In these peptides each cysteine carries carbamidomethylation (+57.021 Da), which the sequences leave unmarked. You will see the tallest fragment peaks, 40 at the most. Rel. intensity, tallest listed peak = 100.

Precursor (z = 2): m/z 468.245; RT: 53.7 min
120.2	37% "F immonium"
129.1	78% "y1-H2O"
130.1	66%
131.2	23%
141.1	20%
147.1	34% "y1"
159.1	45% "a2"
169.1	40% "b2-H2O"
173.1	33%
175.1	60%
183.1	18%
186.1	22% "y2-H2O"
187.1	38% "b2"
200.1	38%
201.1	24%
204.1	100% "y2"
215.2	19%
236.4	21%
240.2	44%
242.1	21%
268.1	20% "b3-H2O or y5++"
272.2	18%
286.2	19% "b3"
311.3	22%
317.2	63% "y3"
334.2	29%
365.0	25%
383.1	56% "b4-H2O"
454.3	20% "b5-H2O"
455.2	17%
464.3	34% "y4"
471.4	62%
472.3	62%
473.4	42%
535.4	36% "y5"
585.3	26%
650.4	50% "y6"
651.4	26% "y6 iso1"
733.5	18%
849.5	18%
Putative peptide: EGVDAFLGK [0.99]
Mods: none
Calculated monoisotopic mass: 934.4760 Da

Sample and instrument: In terms of species, the sample is from Mycolicibacterium smegmatis. Sample conditions: material: whole cells; medium: Middlebrook 7H9; time: mid-exponential phase (OD600 0.8); genotype: wild type. Cleavage enzyme: trypsin. Instrument | Orbitrap Fusion. Fragment tolerance: 0.5 m/z.